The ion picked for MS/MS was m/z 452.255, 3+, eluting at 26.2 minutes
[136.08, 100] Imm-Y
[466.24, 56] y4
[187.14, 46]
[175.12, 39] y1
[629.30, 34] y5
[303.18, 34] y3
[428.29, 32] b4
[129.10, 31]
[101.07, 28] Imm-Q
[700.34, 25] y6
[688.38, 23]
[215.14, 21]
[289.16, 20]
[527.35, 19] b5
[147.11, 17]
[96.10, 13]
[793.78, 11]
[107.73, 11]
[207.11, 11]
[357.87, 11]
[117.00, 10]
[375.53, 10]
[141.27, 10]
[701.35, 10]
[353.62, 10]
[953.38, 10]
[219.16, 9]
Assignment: KVTVVQAYYAGR - 0.99
Explained intensity: 56%
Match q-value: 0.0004
Protein: Fatty acid synthase subunit beta (ASPBRDRAFT_194025, A0A1L9UV02)
Measured neutral mass: 1353.743 Da

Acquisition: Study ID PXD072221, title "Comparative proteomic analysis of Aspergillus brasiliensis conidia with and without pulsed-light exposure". In terms of species, the sample is from Aspergillus brasiliensis CBS 101740. Proteins briefly migrated in SDS-PAGE, excised as a single band, cysteines alkylated, trypsin digested; label-free LC-MS/MS on a Q Exactive HF. Sample details: strain: CBS 101740; material: conidia; treatment: pulsed light; dose: 1.24 J/cm2. Proteolysis was carried out with trypsin. The experiment used Q Exactive HF as its mass spectrometer.